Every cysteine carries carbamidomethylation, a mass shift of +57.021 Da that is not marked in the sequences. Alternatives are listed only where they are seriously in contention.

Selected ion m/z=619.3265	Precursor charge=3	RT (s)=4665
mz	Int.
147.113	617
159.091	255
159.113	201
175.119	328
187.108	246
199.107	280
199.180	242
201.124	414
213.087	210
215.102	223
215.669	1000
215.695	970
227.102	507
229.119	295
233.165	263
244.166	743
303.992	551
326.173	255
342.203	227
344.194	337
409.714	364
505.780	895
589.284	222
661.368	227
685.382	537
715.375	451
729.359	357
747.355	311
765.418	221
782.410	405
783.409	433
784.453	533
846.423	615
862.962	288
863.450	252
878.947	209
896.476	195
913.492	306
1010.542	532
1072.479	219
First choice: MPGFKGEVPEVDVNLPK - very strong, 99%
Modified residues: none; Elemental formula: C84H134N20O25S; Monoisotopic mass: 1854.9550 Da; Precursor error: +1.5 ppm; Cleavages seen: 8 of 16; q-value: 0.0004; Cleavage: one end was not made by the enzyme
Marked peaks:
- 147.113: y1
- 244.166: y2
- 685.382: y6
- 784.453: y7
- 913.492: y8
- 1010.542: y9
- 505.780: y9++
- 862.962: y16++
- 747.355: b7
- 846.423: b8
- 896.476: y8-NH3
- 326.173: internal EVP

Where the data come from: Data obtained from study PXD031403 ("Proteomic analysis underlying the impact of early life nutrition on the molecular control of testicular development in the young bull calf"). Sample from Bos taurus. Holstein bull calves were fed a high or moderate plane of nutrition for the first 12 weeks of life. Testes parenchyma proteomes were compared to see how early life nutrition affects testicular development. Sample conditions: material: testes parenchyma. The digesting enzyme was trypsin. The mass spectrometer used was Q Exactive, with HCD as the fragmentation method.